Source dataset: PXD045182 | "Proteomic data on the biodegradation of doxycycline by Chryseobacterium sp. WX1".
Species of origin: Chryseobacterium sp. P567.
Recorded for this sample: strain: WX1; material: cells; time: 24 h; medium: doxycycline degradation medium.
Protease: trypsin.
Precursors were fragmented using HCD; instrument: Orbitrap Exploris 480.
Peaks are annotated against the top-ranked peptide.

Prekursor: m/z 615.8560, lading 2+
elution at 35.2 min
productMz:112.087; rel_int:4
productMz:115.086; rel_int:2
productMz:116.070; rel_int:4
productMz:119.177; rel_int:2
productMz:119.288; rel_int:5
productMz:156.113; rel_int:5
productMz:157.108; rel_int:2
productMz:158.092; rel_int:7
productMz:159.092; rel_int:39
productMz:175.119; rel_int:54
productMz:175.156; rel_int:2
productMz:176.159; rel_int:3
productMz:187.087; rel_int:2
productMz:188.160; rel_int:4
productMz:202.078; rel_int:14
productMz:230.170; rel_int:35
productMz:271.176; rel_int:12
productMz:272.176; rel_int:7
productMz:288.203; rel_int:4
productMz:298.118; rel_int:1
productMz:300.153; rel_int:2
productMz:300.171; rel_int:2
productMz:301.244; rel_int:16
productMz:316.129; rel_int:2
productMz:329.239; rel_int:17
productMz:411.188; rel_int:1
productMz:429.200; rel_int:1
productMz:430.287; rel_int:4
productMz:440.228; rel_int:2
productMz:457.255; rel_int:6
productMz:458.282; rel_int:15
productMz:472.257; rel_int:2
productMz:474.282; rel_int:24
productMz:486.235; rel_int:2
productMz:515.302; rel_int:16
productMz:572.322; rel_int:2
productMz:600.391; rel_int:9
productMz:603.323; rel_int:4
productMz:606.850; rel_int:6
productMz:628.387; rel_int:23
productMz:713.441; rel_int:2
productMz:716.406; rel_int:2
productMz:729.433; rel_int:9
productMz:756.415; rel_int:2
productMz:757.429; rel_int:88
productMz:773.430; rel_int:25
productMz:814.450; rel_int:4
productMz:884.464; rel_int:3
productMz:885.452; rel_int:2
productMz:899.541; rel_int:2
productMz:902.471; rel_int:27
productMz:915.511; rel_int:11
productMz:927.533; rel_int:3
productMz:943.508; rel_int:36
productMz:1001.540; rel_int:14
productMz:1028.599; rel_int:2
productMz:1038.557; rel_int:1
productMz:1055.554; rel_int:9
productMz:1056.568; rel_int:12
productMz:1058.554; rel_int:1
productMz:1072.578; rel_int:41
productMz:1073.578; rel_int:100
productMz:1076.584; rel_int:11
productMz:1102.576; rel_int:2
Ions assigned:
- y1 +R, 175.12
- y2 +I, 288.20
- y3 +W, 474.28
- y4 +E, 603.32
- y5 +I, 716.41
- y6 +G, 773.43
- y7 +E, 902.47
- b1 +[TMT6plex]-V, 329.24
- b2 +E, 458.28
- b3 +G, 515.30
- b4 +I, 628.39
- b5 +E, 757.43
- b6 +W, 943.51
- y1-H2O, 157.11
- y1-NH3, 158.09
- y2-NH3, 271.18
- y3-NH3, 457.26
- y7-H2O, 884.46
- y7-NH3, 885.45
- a1, 301.24
- a2, 430.29
- a4, 600.39
- a5, 729.43
- a6, 915.51
- prec-H2O²⁺, 606.85
- int WI-CO, 272.18
- int EW-H2O, 298.12
- int EGI, 300.15
- int WI, 300.17
- int EW, 316.13
- int EGIE, 429.20
- int GIEW, 486.24
- imm R-NH3, 112.09
- imm W, 159.09
- cleaved tag, 230.17
Top candidate: [TMT6plex]-VEGIEWIR, near certain, 99%
Molecular formula: C54[13C]4H92N13[15N]O15 | Error: +0.3 ppm | Explained intensity: 67% | Backbone bonds with an ion: 7 of 7 | Residues whose order the peaks leave open: none